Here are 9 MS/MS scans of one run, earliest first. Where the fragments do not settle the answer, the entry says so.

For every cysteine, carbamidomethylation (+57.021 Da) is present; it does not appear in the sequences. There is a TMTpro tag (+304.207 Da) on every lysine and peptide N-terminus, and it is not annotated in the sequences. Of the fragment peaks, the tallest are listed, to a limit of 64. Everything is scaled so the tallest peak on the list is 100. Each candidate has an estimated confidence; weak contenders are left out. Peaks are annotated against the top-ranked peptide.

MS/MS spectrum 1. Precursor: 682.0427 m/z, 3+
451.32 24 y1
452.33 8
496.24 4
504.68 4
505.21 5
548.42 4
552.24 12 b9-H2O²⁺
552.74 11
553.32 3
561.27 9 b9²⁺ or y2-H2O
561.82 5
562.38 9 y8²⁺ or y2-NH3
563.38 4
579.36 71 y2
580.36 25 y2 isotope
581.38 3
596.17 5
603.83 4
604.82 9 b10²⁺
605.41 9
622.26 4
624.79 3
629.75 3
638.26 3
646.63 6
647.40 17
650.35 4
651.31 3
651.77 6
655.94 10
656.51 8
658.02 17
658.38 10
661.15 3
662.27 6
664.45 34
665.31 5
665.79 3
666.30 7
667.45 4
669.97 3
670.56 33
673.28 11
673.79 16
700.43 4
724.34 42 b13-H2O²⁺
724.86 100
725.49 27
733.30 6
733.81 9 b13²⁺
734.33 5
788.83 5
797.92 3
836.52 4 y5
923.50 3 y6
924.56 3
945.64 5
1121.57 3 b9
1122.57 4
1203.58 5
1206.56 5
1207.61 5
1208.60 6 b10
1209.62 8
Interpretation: TSAGDANSLSGTVQK - 0.70

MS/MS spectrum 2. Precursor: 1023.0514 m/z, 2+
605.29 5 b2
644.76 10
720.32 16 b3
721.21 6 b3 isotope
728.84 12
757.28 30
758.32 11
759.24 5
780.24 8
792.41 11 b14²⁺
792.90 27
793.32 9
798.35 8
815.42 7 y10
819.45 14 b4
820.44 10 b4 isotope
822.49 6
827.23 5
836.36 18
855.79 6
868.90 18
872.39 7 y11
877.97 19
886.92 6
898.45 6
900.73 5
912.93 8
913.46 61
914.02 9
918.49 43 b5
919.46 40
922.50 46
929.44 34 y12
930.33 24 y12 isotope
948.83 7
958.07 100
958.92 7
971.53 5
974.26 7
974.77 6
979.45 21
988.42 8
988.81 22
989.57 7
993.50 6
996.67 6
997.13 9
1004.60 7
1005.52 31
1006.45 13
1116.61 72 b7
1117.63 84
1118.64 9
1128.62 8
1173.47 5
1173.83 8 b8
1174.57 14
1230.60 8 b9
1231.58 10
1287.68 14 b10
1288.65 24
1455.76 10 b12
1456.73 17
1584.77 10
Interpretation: HYDVVVVGGGPAGASTAAL - 0.99
PTMs: only the fixed ones | Calculated mass: 2044.0914 Da | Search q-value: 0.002

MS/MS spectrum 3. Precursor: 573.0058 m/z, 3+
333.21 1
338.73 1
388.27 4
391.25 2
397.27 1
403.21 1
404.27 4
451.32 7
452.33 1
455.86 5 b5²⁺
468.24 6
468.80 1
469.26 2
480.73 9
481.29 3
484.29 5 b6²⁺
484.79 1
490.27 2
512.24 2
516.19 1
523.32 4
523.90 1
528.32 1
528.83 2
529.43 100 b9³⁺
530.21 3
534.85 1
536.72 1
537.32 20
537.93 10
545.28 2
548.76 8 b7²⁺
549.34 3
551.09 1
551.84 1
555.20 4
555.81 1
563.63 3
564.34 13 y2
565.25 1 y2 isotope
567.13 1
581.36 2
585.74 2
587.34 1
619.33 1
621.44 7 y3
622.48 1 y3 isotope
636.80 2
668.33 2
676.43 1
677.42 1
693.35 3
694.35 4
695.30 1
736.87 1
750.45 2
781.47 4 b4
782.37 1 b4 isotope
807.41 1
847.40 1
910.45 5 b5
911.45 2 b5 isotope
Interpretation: VTYIEGEGKL - 0.90
PTMs: only the fixed ones | Calculated mass: 1715.9955 Da | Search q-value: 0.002

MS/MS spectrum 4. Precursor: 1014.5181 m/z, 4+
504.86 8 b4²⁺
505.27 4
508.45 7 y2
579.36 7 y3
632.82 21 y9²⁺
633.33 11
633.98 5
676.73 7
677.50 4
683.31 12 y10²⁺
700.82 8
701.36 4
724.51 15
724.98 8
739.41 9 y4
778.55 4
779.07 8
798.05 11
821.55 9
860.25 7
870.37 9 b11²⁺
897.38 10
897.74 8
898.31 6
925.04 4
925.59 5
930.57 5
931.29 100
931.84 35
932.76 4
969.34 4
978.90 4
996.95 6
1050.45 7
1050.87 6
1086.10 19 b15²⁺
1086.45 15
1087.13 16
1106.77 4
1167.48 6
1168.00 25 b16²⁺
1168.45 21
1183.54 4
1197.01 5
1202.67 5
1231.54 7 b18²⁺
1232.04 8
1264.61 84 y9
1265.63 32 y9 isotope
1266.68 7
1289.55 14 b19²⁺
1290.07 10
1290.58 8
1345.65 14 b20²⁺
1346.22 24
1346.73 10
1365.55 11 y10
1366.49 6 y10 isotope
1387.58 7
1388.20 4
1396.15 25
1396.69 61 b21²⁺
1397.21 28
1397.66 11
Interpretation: KATVPFVSDADCEAAYGADLTPGEELCAGK - 0.90
PTMs: only the fixed ones | Calculated mass: 4054.0485 Da | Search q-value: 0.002

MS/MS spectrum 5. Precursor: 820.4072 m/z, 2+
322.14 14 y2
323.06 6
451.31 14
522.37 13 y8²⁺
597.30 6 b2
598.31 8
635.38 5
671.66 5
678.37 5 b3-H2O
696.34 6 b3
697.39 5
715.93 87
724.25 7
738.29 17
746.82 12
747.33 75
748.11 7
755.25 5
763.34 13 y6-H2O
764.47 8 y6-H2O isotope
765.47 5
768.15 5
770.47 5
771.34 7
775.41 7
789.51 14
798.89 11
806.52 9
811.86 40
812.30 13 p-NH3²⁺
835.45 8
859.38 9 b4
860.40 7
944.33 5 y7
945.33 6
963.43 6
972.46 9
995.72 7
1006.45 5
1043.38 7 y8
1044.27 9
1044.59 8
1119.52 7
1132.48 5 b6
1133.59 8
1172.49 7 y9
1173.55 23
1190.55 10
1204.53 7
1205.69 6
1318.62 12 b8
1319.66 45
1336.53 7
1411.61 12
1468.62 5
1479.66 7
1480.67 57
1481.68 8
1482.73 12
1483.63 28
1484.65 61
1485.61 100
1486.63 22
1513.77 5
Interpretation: YEVYCLADRF - 0.80

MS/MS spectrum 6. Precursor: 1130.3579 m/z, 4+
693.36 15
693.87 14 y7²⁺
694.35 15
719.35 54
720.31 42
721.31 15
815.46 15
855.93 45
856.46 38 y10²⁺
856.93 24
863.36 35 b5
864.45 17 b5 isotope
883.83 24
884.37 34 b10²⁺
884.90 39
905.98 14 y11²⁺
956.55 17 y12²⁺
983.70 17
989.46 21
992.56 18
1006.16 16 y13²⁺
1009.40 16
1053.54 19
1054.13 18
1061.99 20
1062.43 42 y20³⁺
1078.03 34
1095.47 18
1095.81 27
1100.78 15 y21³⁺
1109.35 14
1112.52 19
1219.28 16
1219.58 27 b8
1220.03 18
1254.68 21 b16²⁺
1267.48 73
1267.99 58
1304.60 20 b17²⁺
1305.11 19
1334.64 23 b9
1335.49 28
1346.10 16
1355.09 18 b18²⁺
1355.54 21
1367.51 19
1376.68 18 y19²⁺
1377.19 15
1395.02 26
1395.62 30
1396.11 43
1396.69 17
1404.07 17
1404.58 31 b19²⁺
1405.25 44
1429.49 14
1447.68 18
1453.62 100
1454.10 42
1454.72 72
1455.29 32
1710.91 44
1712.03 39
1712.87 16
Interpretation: DCPADWGLDKPIQCGWVTVPLDYAKPN[Deamidated]GK - 0.65; alternatively DCPADWGLDKPIQCGWVTVPLDYAKPNGK as its M+1 isotope - 0.25

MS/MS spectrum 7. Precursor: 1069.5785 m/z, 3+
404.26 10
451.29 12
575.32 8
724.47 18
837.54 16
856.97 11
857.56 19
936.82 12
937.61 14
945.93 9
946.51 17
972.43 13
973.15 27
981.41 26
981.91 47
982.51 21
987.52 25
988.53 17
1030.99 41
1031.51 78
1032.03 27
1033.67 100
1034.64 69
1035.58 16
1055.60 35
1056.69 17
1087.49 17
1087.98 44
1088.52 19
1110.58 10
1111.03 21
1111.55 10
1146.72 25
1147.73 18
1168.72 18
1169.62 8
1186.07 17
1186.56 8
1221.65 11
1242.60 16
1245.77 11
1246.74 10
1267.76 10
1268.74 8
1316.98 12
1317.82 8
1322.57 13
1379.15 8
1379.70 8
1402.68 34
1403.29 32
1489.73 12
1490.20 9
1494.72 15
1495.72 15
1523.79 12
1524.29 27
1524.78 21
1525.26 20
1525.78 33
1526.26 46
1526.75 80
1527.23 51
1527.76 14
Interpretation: none found

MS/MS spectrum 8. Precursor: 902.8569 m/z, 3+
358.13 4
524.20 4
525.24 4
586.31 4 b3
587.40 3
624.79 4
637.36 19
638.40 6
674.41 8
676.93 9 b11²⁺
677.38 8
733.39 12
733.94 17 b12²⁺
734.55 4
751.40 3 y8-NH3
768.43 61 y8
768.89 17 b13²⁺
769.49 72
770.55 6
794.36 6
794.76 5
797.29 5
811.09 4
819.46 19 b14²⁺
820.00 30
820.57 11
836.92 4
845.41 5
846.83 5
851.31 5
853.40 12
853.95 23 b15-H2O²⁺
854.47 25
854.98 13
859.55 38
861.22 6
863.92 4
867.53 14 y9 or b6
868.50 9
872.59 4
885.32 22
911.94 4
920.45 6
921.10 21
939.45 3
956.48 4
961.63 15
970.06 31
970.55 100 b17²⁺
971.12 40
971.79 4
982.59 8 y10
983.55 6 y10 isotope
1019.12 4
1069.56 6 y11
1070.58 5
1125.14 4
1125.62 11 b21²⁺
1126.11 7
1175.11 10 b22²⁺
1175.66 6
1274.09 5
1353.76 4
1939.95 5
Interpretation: APLPALSLGEVLATSDVPGGVVNIL - 0.90
PTMs: only the fixed ones | Calculated mass: 2705.5540 Da | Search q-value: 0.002

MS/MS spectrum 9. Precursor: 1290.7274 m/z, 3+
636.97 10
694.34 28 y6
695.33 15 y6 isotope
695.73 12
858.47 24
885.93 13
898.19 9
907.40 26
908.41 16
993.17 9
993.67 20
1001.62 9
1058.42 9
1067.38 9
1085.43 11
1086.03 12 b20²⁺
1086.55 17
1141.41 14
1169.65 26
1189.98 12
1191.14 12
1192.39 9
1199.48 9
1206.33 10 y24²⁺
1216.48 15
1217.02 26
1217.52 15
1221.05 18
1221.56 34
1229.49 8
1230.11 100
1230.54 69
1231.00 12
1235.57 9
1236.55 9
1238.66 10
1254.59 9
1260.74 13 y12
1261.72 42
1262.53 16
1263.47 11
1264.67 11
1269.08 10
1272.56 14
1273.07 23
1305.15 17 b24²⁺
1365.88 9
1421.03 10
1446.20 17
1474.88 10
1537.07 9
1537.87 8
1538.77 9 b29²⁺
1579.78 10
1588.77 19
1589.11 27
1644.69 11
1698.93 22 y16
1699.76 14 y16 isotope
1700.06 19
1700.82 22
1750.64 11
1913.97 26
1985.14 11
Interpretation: AVVDGEVVVVDAADAVVADAPDLLPLAEGVPLLPVR as its M+2 isotope - 0.60

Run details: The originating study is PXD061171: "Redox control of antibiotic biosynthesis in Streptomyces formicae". The sample comes from Streptomyces formicae. Recorded for this sample: material: whole-cell biomass; medium: SFM agar; time: 5 days growth. The peptides result from digestion with trypsin. Precursors were fragmented using CID; instrument: Orbitrap Eclipse. Fragments were measured at unit resolution, so match them within 0.5 m/z.